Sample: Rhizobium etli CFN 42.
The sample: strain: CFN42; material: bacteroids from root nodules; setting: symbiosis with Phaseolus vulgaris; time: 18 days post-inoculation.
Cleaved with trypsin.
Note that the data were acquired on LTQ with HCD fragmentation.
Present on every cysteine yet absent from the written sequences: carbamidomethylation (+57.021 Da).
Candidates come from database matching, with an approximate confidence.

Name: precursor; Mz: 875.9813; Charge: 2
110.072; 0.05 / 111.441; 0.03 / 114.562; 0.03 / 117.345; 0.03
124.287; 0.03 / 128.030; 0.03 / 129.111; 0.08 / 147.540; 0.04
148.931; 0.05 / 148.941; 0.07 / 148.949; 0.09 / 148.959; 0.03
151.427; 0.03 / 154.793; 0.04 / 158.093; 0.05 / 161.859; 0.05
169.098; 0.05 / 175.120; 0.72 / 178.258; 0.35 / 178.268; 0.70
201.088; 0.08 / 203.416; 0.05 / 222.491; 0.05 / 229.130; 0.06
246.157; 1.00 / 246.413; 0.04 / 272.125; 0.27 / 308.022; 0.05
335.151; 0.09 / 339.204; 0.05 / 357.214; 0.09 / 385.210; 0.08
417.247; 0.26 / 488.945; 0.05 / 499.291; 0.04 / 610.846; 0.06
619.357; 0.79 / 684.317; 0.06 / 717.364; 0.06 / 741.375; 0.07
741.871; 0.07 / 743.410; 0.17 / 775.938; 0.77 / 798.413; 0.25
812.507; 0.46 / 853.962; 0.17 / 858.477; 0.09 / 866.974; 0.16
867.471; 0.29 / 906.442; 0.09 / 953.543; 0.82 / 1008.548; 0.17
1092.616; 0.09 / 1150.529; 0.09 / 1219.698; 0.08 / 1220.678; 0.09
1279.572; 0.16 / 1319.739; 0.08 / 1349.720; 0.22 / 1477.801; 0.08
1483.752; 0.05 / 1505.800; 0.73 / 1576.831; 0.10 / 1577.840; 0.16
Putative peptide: AEAIEQRPLPLTGEAR
Certainty: 99%
Precursor mass error: +6.1 ppm
Explained intensity: 66%
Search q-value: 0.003
Protein match: Replication-associated recombination protein A (RHE_CH01708, Q2K9I3)
Position in protein: 181-196
Neutral mass: 1749.948 Da
Order not fixed by the main ion series: A1-E2, Q6-R7, P8-L9, P10-T12, G13-E14
What each peak is: y1-17 at 158.093; y1 at 175.120; b2 at 201.088; y2-17 at 229.130; y2 at 246.157; b3 at 272.125; a4 at 357.214; b4 at 385.210; y11-17^2 at 610.846; y11^2 at 619.357; y7 at 743.410; y14^2 at 775.938; b7 at 798.413; prec-18^2 at 866.974; prec-17^2 at 867.471; y9 at 953.543; b9 at 1008.548; y10-17 at 1092.616; y11-18 at 1219.698; y11-17 at 1220.678; b12 at 1319.739; y12-17 at 1349.720; a14 at 1477.801; b14 at 1505.800; b15 at 1576.831; b15 13C at 1577.840